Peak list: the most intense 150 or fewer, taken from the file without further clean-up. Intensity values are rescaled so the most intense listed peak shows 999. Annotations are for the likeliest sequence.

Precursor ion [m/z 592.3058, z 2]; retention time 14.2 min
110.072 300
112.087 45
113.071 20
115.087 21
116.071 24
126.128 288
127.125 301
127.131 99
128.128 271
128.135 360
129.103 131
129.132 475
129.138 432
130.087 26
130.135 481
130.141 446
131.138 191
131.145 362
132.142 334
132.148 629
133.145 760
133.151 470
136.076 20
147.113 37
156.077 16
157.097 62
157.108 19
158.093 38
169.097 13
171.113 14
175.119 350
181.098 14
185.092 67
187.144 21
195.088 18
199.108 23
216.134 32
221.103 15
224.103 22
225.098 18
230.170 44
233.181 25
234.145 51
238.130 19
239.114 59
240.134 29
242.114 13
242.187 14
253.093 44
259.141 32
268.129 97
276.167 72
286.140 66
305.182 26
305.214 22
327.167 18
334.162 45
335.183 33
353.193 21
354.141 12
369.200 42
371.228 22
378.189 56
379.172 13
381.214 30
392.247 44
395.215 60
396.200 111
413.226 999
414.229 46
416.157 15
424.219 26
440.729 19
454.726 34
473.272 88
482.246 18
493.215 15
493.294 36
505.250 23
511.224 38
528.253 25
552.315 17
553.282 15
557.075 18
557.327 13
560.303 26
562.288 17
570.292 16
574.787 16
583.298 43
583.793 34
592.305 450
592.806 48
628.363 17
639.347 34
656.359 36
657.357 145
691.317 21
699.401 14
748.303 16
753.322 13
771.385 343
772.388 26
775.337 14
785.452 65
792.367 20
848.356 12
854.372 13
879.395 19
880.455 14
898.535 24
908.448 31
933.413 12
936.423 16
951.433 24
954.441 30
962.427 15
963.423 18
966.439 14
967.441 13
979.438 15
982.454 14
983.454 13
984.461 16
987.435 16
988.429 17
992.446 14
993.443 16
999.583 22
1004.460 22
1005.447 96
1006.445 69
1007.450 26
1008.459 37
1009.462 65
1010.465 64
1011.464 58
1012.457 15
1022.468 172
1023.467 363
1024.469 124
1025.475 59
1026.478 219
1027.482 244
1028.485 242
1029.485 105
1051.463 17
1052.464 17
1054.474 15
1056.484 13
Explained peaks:
413.23,y3
133.15,reporter ion
132.15,reporter ion
130.14,reporter ion
129.13,reporter ion
133.15,reporter ion
592.31,parent^2
130.14,reporter ion
129.14,reporter ion
131.15,reporter ion
128.14,reporter ion
175.12,y1
771.39,b4
132.14,reporter ion
127.13,reporter ion
110.07,H immonium
126.13,reporter ion
128.13,reporter ion
131.14,reporter ion
396.20,y3-NH3
127.13,reporter ion
276.17,y2
395.22,y3-H2O
239.11,int. HT
592.81,parent^2 isotope
414.23,y3 isotope
112.09,R-NH3 immonium
392.25,b1
253.09,int. DH
583.30,parent-H2O^2
511.22,y4-NH3
158.09,y1-NH3
656.36,b3
493.29,b2
454.73,b5^2
259.14,y2-NH3
908.45,b5
772.39,b4 isotope
528.25,y4
505.25,b6^2
305.21,tag ion
691.32,y5
136.08,Y immonium
792.37,y6
157.11,y1-H2O
225.10,int. DH-CO
628.36,a3
416.16,int. YDH
221.10,int. HT-H2O
775.34,y6-NH3
880.46,a5
354.14,int. DHT
Hits:
1. (tmtpro)-STYDHTR | very high, 99%
Modified residues: a TMTpro tag on the N-terminus
Elemental formula: C44[13C]7H79N13[15N]2O17
Calculated monoisotopic mass: 1182.5954 Da
Error: +1.4 ppm
Matched intensity: 69%
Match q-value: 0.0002
Protein: WD repeat-containing protein 11 (WDR11, Q9BZH6)
Order taken from the database: none

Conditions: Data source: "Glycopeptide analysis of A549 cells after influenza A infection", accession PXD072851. Sample details: organism: Homo sapiens; influenza A virus; strain: A549; material: cells; fraction: F13. Enzyme used for proteolysis: trypsin. Fragment ions were generated by HCD.